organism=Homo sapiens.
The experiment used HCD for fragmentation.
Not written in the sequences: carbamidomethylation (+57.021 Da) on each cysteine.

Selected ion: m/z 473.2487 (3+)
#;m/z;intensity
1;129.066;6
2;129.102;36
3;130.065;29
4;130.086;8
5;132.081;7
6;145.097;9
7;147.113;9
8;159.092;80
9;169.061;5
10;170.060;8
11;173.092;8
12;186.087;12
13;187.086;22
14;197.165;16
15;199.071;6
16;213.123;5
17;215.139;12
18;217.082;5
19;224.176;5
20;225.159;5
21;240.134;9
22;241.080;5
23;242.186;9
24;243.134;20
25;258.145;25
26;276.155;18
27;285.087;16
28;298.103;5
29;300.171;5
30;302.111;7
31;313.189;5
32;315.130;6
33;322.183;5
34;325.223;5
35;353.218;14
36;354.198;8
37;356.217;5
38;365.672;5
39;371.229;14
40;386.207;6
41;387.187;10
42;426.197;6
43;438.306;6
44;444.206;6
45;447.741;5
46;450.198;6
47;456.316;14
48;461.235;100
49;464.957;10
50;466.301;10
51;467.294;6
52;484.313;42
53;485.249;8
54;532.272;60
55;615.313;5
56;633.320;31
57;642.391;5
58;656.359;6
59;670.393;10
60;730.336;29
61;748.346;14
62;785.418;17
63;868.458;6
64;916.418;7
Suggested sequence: KLEIWDTAGQEK, near certain, 99%
Modified residues: none; Molecular formula: C63H100N16O21; Theoretical neutral mass: 1416.7249 Da; Precursor mass error: -0.4 ppm; Intensity explained: 78%; From protein: Ras-related protein Rab-17 (RAB17, Q9H0T7); Residues: 68-79; Taxon: Homo sapiens; Residues whose order the peaks leave open: K1-L2, G9-Q10
What each peak is: 129.066 (internal-AG); 129.102 (y1-H2O); 130.086 (y1-NH3); 145.097 (internal-TA-CO); 147.113 (y1); 159.092 (immonium W); 173.092 (internal-TA); 186.087 (internal-GQ); 199.071 (internal-DT-H2O); 215.139 (internal-LE-CO); 217.082 (internal-DT); 224.176 (b2-H2O); 225.159 (b2-NH3); 242.186 (b2); 243.134 (internal-LE); 258.145 (y2-H2O); 276.155 (y2); 300.171 (internal-IW); 302.111 (internal-WD); 315.130 (internal-GQE); 353.218 (b3-H2O); 354.198 (b3-NH3); 356.217 (internal-LEI); 365.672 (y7-H2O^2+); 371.229 (b3); 386.207 (y3-H2O); 387.187 (y3-NH3); 444.206 (y4-NH3); 456.316 (a4); 461.235 (y4); 466.301 (b4-H2O); 484.313 (b4); 532.272 (y5); 615.313 (y6-H2O); 633.320 (y6); 670.393 (b5); 730.336 (y7-H2O); 748.346 (y7); 785.418 (b6); 868.458 (b7-H2O); 916.418 (y8-H2O)